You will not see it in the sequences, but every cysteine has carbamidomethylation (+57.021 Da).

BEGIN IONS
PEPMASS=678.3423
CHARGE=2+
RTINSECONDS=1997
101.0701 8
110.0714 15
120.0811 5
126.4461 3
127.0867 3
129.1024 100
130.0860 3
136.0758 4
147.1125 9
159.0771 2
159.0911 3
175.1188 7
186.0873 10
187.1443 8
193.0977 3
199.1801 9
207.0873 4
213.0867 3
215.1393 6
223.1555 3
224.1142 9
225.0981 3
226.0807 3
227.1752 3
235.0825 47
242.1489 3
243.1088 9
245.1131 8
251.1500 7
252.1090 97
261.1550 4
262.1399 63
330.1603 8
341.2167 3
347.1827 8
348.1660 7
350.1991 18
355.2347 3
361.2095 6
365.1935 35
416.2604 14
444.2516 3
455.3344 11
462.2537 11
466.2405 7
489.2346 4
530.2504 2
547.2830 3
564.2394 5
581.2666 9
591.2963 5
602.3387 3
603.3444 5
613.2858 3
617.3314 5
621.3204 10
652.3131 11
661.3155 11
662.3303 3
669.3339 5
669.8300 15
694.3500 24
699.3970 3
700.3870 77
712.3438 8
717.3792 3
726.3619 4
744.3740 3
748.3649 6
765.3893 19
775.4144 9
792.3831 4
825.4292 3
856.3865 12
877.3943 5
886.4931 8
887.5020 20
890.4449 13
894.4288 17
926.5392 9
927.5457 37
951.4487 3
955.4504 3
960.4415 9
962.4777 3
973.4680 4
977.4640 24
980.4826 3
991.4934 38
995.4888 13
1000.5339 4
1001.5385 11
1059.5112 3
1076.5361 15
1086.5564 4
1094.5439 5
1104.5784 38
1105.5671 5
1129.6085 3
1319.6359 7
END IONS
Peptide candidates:
- NHLTDLAETVKD - 0.99
Chemical formula: C57H94N16O22; Monoisotopic mass: 1354.6729 Da; Error: -2.1 ppm; Backbone bonds with an ion: 10 of 11; Protein match: UTP--glucose-1-phosphate uridylyltransferase (SMACR_04810, A0A8S8ZWD4); Protein positions: 51-62; Species: Sordaria macrospora; Measured neutral mass: 1354.670 Da; Termini: one end was not made by the enzyme; Stretches of unproven order: K11-D12
Interpreted peaks:
y2	262.1399
y3	361.2095
y4	462.2537
y5	591.2963
y6	662.3303
y7	775.4144
y8	890.4449
y9	991.4934
y10	1104.5784
y11^2	621.3204
b2	252.1090
b3	365.1935
b4	466.2405
b5	581.2666
b6	694.3500
b7	765.3893
b8	894.4288
b9	995.4888
b10	1094.5439
y2-NH3	245.1131
y10-H2O	1086.5564
b2-NH3	235.0825
b3-H2O	347.1827
b3-NH3	348.1660
b5-NH3	564.2394
b7-NH3	748.3649
b8-NH3	877.3943
b9-H2O	977.4640
b9-H2O^2	489.2346
b10-H2O	1076.5361
a2	224.1142
p-H2O^2	669.3339
p-NH3^2	669.8300
LT-CO internal	187.1443
LT internal	215.1393
HL-CO internal	223.1555
HL internal	251.1500
immonium H	110.0714

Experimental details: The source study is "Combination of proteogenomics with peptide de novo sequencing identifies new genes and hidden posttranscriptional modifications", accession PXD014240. Organism(s): Sordaria macrospora. Sample details: strain: R19027 (wild type); genotype: wild type; genome: PRJNA391581; material: mycelium; time: 7 days; medium: BMM liquid medium; method: trypsin digestion, pH 8. The enzyme used for digestion was trypsin.